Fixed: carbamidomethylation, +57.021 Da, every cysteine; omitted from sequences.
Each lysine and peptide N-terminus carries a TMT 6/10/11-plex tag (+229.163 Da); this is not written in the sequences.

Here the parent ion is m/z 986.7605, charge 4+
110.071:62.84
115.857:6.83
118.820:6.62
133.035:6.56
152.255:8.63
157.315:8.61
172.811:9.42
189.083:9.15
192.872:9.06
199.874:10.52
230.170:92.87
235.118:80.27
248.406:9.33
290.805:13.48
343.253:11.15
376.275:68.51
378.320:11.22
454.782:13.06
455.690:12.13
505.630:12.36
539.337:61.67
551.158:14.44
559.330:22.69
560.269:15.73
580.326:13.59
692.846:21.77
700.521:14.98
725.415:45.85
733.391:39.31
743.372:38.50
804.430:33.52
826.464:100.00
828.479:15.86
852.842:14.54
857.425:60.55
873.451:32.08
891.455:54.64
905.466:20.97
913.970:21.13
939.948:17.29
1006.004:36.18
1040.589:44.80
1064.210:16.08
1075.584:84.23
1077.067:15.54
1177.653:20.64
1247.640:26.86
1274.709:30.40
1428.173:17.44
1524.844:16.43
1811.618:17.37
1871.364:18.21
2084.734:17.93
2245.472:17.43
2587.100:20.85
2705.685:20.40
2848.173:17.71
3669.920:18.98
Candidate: IESSSASLAN(deam)GHTLDLNCLVASQAPHTITWYK
ID confidence: 95%
Mods: deamidation on N10
Molecular formula: C168[13C]8H277N43[15N]2O55S
Calculated monoisotopic mass: 3943.0191 Da
Precursor error: -1.6 ppm
Intensity explained: 68%
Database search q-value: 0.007
Stretches of unproven order: E2-S3, L8-A9, N10-G11, L14-D15, N17-A24, T27-I28
Fragment ions:
110.071:62.84 Imm-H
115.857:6.83 unknown
118.820:6.62 unknown
133.035:6.56 unknown
152.255:8.63 unknown
157.315:8.61 unknown
172.811:9.42 unknown
189.083:9.15 unknown
192.872:9.06 unknown
199.874:10.52 unknown
230.170:92.87 cleaved tag
235.118:80.27 PH internal
248.406:9.33 unknown
290.805:13.48 unknown
343.253:11.15 b1
376.275:68.51 y1
378.320:11.22 unknown
454.782:13.06 unknown
455.690:12.13 unknown
505.630:12.36 unknown
539.337:61.67 y2
551.158:14.44 unknown
559.330:22.69 b3
560.269:15.73 unknown
580.326:13.59 y7-18^2
692.846:21.77 b12^2
700.521:14.98 unknown
725.415:45.85 y3
733.391:39.31 b5
743.372:38.50 b13^2
804.430:33.52 b6
826.464:100.00 y4
828.479:15.86 unknown
852.842:14.54 unknown
857.425:60.55 b15^2
873.451:32.08 b7-18
891.455:54.64 b7
905.466:20.97 unknown
913.970:21.13 b16^2
939.948:17.29 unknown
1006.004:36.18 unknown
1040.589:44.80 y6
1064.210:16.08 unknown
1075.584:84.23 b9
1077.067:15.54 unknown
1177.653:20.64 y7
1247.640:26.86 b11
1274.709:30.40 y8
1428.173:17.44 unknown
1524.844:16.43 unknown
1811.618:17.37 unknown
1871.364:18.21 unknown
2084.734:17.93 unknown
2245.472:17.43 unknown
2587.100:20.85 unknown
2705.685:20.40 unknown
2848.173:17.71 unknown
3669.920:18.98 unknown

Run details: The sample material stems from Homo sapiens. Conditions of this sample: strain: hiPSC-derived retinal pigment epithelium (from IMR-90 fibroblast iPSCs); material: cells. Proteolysis was carried out with trypsin. Source instrument: Q Exactive. Peaks come from MaxQuant's processed lists, in which most multiply charged fragments are given as 1+.